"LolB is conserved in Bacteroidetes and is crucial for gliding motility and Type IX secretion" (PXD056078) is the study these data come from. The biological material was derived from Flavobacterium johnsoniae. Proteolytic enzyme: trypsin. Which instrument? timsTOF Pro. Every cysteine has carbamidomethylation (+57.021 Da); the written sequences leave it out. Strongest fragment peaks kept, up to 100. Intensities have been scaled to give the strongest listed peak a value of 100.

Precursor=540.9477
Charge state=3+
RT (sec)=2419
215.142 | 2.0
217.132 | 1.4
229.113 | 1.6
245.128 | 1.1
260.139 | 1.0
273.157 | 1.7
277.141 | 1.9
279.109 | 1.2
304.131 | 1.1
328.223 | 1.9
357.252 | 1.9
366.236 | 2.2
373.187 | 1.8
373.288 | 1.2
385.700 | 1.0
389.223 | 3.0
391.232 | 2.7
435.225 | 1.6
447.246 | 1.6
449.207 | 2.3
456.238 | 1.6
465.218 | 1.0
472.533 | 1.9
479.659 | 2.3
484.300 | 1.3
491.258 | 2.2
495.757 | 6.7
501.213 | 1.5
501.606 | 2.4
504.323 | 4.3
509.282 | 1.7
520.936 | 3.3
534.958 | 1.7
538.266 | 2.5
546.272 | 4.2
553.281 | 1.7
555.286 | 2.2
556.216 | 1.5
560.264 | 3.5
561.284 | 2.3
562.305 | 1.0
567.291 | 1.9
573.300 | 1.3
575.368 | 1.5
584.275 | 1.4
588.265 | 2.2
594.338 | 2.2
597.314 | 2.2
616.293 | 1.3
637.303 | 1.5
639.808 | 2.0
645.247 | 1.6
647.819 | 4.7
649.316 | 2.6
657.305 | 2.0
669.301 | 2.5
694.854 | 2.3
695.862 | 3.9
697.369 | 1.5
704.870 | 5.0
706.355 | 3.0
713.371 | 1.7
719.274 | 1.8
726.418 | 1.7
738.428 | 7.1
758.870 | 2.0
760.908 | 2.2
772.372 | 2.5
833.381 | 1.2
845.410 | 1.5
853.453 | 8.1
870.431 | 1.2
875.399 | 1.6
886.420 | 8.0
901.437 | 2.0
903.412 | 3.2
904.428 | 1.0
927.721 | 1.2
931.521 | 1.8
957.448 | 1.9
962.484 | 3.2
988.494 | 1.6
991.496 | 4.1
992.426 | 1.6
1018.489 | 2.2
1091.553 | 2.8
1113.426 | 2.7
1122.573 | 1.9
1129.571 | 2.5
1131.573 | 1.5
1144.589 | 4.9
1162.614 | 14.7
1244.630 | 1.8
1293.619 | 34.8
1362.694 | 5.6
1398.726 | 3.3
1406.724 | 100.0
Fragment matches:
| m/z | ion |
|---|---|
| 391.23 | y(3) |
| 504.32 | y(4) |
| 575.37 | y(5) |
| 738.43 | y(6) |
| 853.45 | y(7) |
| 495.76 | y(8)^2 |
| 1091.55 | y(9) |
| 546.27 | y(9)^2 |
| 1162.61 | y(10) |
| 1293.62 | y(11) |
| 1406.72 | y(12) |
| 215.14 | b(2) |
| 328.22 | b(3) |
| 1144.59 | y(10)-H2O |
| 694.85 | y(12)-H2O^2 |
| 534.96 | precursor-H2O^3 |
| 304.13 | int(MAT) |
Peptide: TIIMATHDYALLMK
Estimated confidence: good, 90%
Alternative assignments: nothing close
Modifications: none | Formula: C73H121N17O20S2 | Calculated mass: 1619.8415 Da | Mass error: -12.5 ppm | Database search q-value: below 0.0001 | Source protein: Cell division ATP-binding protein FtsE (SAMN05444388_10616, A0A1M5PRW6) | Organism: Flavobacterium johnsoniae | Neutral mass: 1619.821 Da | Residues whose order the peaks leave open: T1-I2, L12-K14